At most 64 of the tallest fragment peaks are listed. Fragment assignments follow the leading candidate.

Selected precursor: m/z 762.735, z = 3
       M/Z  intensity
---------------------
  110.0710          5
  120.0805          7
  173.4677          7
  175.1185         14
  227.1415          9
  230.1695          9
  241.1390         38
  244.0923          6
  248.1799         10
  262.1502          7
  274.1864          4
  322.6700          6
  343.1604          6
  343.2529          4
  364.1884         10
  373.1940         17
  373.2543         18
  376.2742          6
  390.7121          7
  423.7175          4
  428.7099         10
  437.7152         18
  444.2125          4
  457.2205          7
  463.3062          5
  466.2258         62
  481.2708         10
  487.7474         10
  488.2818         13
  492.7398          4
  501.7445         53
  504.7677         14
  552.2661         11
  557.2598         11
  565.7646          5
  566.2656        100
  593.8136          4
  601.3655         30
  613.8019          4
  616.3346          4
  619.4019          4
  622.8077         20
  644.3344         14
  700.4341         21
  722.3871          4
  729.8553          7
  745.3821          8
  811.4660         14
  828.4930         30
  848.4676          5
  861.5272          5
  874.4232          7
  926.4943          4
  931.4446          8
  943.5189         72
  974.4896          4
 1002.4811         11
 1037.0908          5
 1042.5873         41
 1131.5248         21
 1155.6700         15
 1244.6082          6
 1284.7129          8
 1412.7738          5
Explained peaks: y1 (175.1185), y2 (274.1864), y3 (373.2543), y4 (488.2818), y5 (601.3655), y6 (700.4341), y7 (828.4930), y8 (943.5189), y9 (1042.5873), y10 (1155.6700), y11 (1284.7129), y13 (1412.7738), b2 (481.2708), b2++ (241.1390), b3 (644.3344), b3++ (322.6700), b4 (745.3821), b4++ (373.1940), b5 (874.4232), b5++ (437.7152), b6 (931.4446), b6++ (466.2258), b7 (1002.4811), b7++ (501.7445), b8 (1131.5248), b8++ (566.2656), b9 (1244.6082), b9++ (622.8077), b11++ (729.8553), y7-NH3 (811.4660), y8-NH3 (926.4943), b4-H2O++ (364.1884), b5-H2O++ (428.7099), b6-H2O++ (457.2205), b7-H2O++ (492.7398), b8-H2O++ (557.2598), b9-H2O++ (613.8019), a3 (616.3346), a7 (974.4896), int(DQ) (244.0923), int(VDQ) (343.1604), imm H (110.0710), tag ion (230.1695)
First choice: (+229.16)-GH(+57.02)YTEGAELVDQVLDVVR (medium)

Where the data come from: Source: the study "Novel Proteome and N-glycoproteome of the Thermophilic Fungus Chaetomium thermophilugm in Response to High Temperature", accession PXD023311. This one is from Thermochaetoides thermophila. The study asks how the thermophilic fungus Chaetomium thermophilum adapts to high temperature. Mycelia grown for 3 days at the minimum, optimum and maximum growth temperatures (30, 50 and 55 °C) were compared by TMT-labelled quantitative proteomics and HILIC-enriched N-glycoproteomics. Recorded for this sample: strain: CGMCC 3.17990; material: mycelium; medium: CCM medium; time: 3 days growth; temperature: 30, 50 and 55 °C mixed in one TMT set; fraction: 13. The digest was prepared with trypsin. Instrument = Q Exactive Plus; fragmentation = HCD.